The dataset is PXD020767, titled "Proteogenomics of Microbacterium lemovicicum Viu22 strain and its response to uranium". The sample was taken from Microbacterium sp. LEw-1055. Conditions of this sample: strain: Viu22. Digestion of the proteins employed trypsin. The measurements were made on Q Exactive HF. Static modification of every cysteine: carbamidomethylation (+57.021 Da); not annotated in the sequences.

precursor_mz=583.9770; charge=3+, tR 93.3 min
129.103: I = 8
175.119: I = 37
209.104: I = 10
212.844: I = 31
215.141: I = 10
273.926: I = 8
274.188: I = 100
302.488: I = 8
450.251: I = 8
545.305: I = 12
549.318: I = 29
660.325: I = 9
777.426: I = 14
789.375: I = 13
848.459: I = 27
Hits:
1. AHLGAVLDAIEDGVDVR: 0.99
Modifications: none | Molecular formula: C75H124N22O26 | Precursor mass error: +2.0 ppm | Explained intensity: 77% | Backbone bonds with an ion: 9 of 16 | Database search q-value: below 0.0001
Marked peaks: 175.119 is y1 | 209.104 is b2 | 274.188 is y2 | 450.251 is b5 | 545.305 is y5 | 549.318 is b6 | 777.426 is b8 | 789.375 is y7 | 848.459 is b9